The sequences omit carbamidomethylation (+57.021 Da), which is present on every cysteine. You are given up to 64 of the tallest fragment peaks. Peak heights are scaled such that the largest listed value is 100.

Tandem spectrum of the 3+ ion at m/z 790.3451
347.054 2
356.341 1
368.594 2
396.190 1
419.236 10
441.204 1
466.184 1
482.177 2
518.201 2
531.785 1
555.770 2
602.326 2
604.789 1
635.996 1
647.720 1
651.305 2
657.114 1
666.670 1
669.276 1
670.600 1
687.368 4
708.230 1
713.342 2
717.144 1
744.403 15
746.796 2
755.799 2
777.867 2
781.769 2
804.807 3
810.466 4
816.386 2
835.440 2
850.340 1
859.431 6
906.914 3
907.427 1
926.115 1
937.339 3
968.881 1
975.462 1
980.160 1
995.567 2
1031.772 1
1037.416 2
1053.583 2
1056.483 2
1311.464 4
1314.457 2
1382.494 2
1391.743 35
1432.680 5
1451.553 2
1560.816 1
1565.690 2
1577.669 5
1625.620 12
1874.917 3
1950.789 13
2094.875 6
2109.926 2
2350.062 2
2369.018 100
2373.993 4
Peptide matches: {"CVCHGHADVCDAKDPLDPFR": 0.90}
Modified residues: only the fixed ones | Precursor error: -0.5 ppm | Bonds covered: 9 of 19 | Source protein: Laminin subunit alpha-5 (Lama5, Q61001) | Species: Mus musculus | Measured neutral mass: 2368.013 Da | Residues whose order the peaks leave open: C1-V2, G5-D8, V9-D11, P15-D17, P18-R20
Fragment ions:
- y3, 419.24
- y6, 744.40
- y7, 859.43
- y12, 1432.68
- y16++, 906.91
- y17++, 975.46
- y18, 2109.93
- b8, 937.34
- b11, 1311.46
- b12, 1382.49
- b13++, 755.80
- b14, 1625.62
- b17, 1950.79
- b13-H2O++, 746.80
- b14-NH3++, 804.81
- parent, 2369.02

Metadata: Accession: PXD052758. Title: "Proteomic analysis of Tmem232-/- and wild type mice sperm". The origin of the sample is Mus musculus. Experimental condition: material: sperm from caudal epididymis; time: 8 weeks old; multiplexed genotypes: Tmem232 knockout and wild type. Enzyme used for proteolysis: trypsin. Recorded on timsTOF Pro. Peaks come from MaxQuant's processed lists, in which most multiply charged fragments are given as 1+.